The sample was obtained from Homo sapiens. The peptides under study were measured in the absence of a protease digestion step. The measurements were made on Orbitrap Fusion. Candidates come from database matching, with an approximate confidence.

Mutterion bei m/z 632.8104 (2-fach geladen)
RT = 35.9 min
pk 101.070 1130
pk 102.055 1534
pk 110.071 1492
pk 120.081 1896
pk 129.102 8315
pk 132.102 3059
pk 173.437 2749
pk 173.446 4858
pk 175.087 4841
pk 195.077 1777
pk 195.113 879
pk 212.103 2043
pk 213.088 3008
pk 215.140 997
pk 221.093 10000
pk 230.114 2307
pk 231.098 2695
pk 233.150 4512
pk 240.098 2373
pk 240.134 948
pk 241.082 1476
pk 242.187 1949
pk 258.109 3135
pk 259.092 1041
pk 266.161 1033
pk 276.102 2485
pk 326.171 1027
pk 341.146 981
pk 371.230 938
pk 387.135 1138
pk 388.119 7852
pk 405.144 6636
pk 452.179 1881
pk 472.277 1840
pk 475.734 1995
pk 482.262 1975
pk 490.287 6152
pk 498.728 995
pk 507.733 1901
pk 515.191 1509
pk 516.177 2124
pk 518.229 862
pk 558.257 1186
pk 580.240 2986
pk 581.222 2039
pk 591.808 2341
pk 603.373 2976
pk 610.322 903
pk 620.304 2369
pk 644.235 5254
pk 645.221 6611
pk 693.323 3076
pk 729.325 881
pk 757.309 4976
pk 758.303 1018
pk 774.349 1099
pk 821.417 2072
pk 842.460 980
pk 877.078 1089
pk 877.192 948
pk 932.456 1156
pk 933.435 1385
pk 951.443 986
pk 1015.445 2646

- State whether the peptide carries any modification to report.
  Yes, modified as follows: oxidation on M3.

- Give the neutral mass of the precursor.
  Computed: 1263.606 Da. Method: (m/z − 1.00728) × 2.

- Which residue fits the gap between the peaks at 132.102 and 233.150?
  The match is threonine (T): gap 101.048, residue mass 101.048.

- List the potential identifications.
  QEM[+15.9949]QELKETL
Conf.: 0.99

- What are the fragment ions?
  {"a(1)+": 101.070, "Imm-E": 102.055, "y(1)+": 132.102, "internal ET-H2O": 213.088, "y(2)-H2O+": 215.140, "a(2)+": 230.114, "internal ET": 231.098, "y(2)+": 233.150, "b(2)-H2O+": 240.098, "b(2)-NH3+": 241.082, "internal LK": 242.187, "b(2)+": 258.109, "internal M[+15.9949]Q": 276.102, "b(3)-CH4SO+": 341.146, "internal ELK": 371.230, "b(3)-H2O+": 387.135, "b(3)-NH3+": 388.119, "b(3)+": 405.144, "y(4)-H2O+": 472.277, "y(4)+": 490.287, "b(8)-H2O++": 507.733, "b(4)-H2O+": 515.191, "b(4)-NH3+": 516.177, "internal M[+15.9949]QEL": 518.229, "b(9)-H2O++": 558.257, "y(5)+": 603.373, "b(5)-H2O+": 644.235, "b(5)-NH3+": 645.221, "b(6)-NH3+": 758.303, "y(7)-H2O+": 842.460, "b(8)-NH3+": 1015.445}

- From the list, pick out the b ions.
  b2 and b3.

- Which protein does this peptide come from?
  Nucleoprotein TPR (TPR, P12270), residues 1474 to 1483.

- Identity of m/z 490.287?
  m/z: 490.287 | Ion: y(4)+ | Description: the last 4 residues (KETL), charge 1+